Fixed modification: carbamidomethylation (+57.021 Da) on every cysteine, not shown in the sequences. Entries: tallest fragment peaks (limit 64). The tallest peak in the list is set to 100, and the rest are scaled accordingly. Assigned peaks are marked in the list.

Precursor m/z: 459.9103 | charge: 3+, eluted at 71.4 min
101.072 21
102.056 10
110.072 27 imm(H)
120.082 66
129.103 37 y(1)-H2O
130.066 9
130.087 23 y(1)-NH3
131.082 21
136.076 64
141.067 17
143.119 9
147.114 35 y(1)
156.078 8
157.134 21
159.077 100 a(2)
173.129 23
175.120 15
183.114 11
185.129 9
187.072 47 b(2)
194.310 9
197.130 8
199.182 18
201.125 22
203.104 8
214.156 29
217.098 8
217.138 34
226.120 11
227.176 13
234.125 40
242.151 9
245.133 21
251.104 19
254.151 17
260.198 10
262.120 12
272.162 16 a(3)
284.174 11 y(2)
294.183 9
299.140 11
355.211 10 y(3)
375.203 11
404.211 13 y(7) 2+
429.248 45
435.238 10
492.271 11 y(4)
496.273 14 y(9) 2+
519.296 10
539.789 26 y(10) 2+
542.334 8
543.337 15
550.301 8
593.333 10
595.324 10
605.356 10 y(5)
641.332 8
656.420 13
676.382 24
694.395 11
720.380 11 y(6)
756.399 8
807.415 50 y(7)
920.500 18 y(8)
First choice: N[Deamidated]ALSALSDLHAHK
Probability: 99%
PTMs: deamidation on N1
Formula: C59H96N18O20
Backbone bonds with an ion: 11 of 12
Protein match: Hemoglobin subunit alpha (HBA1, P69905)
Position in protein: 79-91
Organism: Homo sapiens
Order taken from the database: N1-A2

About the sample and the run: The sample was sourced from Homo sapiens. Experimental condition: material: saliva; clinical group: healthy; fraction: 4. Frag. method: HCD.